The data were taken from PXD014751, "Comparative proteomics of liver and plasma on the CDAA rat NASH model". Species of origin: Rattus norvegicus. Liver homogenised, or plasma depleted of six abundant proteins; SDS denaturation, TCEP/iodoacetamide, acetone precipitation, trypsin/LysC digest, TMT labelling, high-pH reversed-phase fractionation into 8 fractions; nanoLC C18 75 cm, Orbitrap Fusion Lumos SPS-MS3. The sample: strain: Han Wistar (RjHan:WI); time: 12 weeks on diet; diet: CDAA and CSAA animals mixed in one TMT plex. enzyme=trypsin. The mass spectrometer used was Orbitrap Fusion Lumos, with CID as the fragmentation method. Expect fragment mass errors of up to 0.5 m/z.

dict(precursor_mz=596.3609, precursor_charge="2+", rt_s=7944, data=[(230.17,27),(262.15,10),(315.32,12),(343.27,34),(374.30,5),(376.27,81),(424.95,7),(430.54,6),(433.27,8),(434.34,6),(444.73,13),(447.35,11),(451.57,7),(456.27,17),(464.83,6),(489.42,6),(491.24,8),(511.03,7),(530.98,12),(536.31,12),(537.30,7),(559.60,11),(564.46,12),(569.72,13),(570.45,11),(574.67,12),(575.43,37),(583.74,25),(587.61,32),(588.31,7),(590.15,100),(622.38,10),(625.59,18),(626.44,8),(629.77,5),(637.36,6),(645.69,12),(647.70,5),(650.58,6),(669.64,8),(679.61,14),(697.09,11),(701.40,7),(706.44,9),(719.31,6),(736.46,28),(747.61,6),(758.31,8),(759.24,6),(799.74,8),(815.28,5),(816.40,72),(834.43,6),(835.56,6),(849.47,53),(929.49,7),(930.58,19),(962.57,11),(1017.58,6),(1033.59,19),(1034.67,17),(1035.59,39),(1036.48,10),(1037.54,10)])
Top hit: [+229.1629]-FGRIINSR, 85%
Mods: a TMT 6/10/11-plex tag on the N-terminus
Monoisotopic mass: 1190.7087 Da
Mass error: -1.2 ppm
Explained intensity: 33%
Bond coverage: 6 of 7
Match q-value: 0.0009
Protein match: ELAV-like protein 1 (Elavl1, B5DF91)
Protein positions: 129-136
Taxon: Rattus norvegicus
Precursor neutral mass: 1190.707 Da
Peak identities:
* 262.15 = y2
* 376.27 = y3
* 489.42 = y4
* 587.61 = prec-H2O(2+)
* 590.15 = b3
* 758.31 = y6
* 816.40 = b5
* 930.58 = b6
* 1017.58 = b7